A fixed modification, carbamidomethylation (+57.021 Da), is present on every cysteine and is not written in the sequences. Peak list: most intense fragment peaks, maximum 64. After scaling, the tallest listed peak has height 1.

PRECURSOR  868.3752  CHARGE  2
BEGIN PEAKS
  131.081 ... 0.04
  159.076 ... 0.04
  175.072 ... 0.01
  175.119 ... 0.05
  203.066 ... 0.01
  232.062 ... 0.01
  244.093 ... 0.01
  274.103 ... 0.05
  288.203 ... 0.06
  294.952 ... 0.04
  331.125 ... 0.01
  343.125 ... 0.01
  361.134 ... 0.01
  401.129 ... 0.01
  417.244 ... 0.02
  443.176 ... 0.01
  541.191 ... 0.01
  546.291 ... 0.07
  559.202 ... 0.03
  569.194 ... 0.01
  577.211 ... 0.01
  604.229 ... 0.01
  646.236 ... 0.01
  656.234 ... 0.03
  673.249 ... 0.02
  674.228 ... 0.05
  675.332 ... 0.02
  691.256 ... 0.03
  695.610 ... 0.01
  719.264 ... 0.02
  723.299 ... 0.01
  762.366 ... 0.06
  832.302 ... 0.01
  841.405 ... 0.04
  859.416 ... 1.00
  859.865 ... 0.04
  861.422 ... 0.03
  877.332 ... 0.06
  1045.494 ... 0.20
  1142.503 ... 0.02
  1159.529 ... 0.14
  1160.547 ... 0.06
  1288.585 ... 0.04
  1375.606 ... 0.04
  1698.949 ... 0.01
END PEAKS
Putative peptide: SADSSENWPSEEEIR
ID confidence: 99%
Competing matches: none close
Chemical formula: C71H106N20O31 | Calculated monoisotopic mass: 1734.7333 Da | Precursor error: +1.5 ppm | Share of listed intensity explained: 89% | Cleavages seen: 13 of 14 | From protein: Leucine-rich repeat-containing protein 27 (LRRC27, Q9C0I9) | Position in protein: 246-260 | Protein's organism: Homo sapiens | Stretches of unproven order: S1-A2
Peaks accounted for: y1 at 175.119, y2 at 288.203, y3 at 417.244, y4 at 546.291, y5 at 675.332, y6 at 762.366, y7 at 859.416, y8 at 1045.494, y9 at 1159.529, y10 at 1288.585, y11 at 1375.606, b2 at 159.076, b3 at 274.103, b4 at 361.134, b6 at 577.211, b7 at 691.256, b8 at 877.332, y7-18 at 841.405, y9-17 at 1142.503, b4-18 at 343.125, b6-18 at 559.202, b7-18 at 673.249, b7-17 at 674.228, a2 at 131.081, precursor-17^2 at 859.865, internal SS at 175.072, internal DS at 203.066, internal EN at 244.093, internal SEN at 331.125, internal PSEE at 443.176

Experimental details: The sample under study is from Homo sapiens. Protein cleavage by trypsin. Precursor fragmentation: HCD.